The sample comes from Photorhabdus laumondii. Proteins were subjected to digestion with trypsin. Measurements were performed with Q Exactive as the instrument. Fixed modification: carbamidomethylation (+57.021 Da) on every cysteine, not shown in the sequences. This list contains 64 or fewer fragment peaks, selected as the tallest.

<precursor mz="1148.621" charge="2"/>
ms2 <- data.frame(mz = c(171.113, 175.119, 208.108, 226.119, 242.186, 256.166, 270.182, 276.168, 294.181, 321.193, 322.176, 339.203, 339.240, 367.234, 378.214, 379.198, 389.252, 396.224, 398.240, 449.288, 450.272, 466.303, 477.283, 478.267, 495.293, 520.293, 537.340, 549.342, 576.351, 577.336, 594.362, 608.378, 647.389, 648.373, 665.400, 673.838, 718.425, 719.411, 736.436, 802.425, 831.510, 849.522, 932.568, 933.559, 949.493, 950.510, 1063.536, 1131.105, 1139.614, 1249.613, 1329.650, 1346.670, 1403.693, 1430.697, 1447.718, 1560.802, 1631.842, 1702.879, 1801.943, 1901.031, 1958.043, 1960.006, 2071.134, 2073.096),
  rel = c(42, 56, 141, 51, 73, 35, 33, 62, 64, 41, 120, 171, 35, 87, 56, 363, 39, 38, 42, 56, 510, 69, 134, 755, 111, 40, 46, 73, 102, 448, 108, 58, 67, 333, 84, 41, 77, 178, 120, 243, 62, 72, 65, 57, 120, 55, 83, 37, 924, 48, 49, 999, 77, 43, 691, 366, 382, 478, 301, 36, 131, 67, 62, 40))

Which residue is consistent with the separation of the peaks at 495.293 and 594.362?
The residue matching the gap of 99.069 is valine (V), residue mass 99.068.

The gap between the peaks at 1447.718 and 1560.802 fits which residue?
Spacing 113.084 -> leucine or isoleucine (L/I), residue mass 113.084.

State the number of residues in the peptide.
21 amino acid residues.

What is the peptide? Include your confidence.
QPIGVVAAITPWNFPNAMITR [firm, 99%]

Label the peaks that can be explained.
y11 1346.670
precursor-H2O^2 1139.614
b5-NH3 478.267
y12 1447.718
y15 1702.879
b6-NH3 577.336
y14 1631.842
y13 1560.802
b4-NH3 379.198
b7-NH3 648.373
y16 1801.943
y7 802.425
b8-NH3 719.411
b3 339.203
b2-H2O 208.108
b5-H2O 477.283
y18 1958.043
b8 736.436
y8 949.493
b3-NH3 322.176
b5 495.293
b6 594.362
b6-H2O 576.351
int PIGV 367.234
b7 665.400
y9 1063.536
b8-H2O 718.425
b9 849.522
int PIGVV 466.303
b7-H2O 647.389
b9-H2O 831.510
y19 2071.134
y2 276.168
y1 175.119
b4-H2O 378.214
y8+i 950.510
b2 226.119
y11-NH3 1329.650
y10 1249.613
int PIGVVA 537.340
y12-NH3 1430.697
int IG 171.113
b3-H2O 321.193
y11^2 673.838
y4 520.293
y3 389.252
b4 396.224
int GVV 256.166
int IGV 270.182

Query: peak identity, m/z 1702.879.
The signal at m/z 1702.879 corresponds to y15, namely the last 15 residues (AAITPWNFPNAMITR), charge 1+.

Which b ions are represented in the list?
b2, b3, b4, b5, b6, b7, b8 and b9.

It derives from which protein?
Succinate-semialdehyde dehydrogenase (GPY51_03460, A0A6L9JMJ0), residues 146 to 166.

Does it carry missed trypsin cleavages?
Missed cleavages: none.